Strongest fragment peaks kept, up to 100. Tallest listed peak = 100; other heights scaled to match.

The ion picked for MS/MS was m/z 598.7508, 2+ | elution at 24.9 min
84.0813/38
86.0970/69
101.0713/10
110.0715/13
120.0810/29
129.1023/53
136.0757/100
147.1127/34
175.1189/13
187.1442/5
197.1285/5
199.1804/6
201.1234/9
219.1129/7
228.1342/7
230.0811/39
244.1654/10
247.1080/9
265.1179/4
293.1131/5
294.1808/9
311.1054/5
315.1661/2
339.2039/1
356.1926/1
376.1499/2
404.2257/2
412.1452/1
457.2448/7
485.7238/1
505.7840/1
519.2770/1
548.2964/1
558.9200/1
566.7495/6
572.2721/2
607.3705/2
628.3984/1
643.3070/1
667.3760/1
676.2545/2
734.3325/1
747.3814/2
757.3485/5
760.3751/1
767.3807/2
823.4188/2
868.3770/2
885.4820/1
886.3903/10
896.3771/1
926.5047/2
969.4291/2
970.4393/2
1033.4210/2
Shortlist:
  YM[+15.9949]ENADYFK: 95%
Modifications: oxidation on M2; Chemical formula: C54H73N11O18S; Monoisotopic mass: 1195.4856 Da; Explained intensity: 58%; Observed mass: 1195.487 Da; Order taken from the database: none
Annotated peaks:
- 136.0757: imm(Y)
- 129.1023: y1-H2O
- 84.0813: imm(K-NH3)
- 147.1127: y1
- 120.0810: imm(F)
- 886.3903: y7
- 294.1808: y2
- 247.1080: b2-CH4SO
- 457.2448: y3
- 566.7495: p-CH4SO^2
- 311.1054: b2
- 757.3485: y6
- 376.1499: b3-CH4SO
- 572.2721: y4
- 868.3770: y7-H2O
- 676.2545: b6-CH4SO
- 1033.4210: y8
- 970.4393: y8-CH4SO M+1
- 969.4291: y8-CH4SO
- 643.3070: y5

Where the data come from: Proteolytic enzyme: trypsin. What were the spectra measured on? Q Exactive HF.